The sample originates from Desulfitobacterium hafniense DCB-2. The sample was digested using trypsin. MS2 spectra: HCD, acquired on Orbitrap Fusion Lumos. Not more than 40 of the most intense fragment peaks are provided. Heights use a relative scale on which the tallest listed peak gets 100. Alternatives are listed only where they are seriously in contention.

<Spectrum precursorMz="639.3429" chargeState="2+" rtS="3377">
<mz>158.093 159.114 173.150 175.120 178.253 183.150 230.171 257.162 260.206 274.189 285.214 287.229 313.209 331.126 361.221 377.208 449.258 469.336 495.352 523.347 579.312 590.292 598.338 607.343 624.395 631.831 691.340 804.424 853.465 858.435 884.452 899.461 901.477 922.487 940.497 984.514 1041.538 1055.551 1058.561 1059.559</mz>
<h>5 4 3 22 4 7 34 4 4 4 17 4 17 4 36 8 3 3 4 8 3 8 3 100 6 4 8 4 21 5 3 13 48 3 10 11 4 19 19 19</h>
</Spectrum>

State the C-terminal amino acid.
Arginine (R).

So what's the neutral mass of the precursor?
1276.671 Da. Working: subtract the proton mass 1.00728 from the m/z, then multiply by 2.

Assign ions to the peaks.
{"175.12": "y1 +R", "274.19": "y2 +V", "361.22": "y3 +S", "590.29": "y6 +GGN[+0.9840]", "691.34": "y7 +T", "804.42": "y8 +I", "901.48": "y9 +P", "377.21": "b1 +[+229.1629]-M[+15.9949]", "158.09": "y1-NH3", "257.16": "y2-NH3", "884.45": "y9-NH3", "523.35": "b3-CH4SO", "624.40": "b4-CH4SO", "853.47": "b7-CH4SO", "899.46": "b7-H2O", "940.50": "b8-CH4SO", "607.34": "prec-CH4SO(2+)", "331.13": "int TGGN[+0.9840]", "230.17": "cleaved tag"}

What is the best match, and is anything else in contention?
[+229.1629]-M[+15.9949]PITGGN[+0.9840]SVR
Conf.: 99%
Not ruled out: none

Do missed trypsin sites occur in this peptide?
No.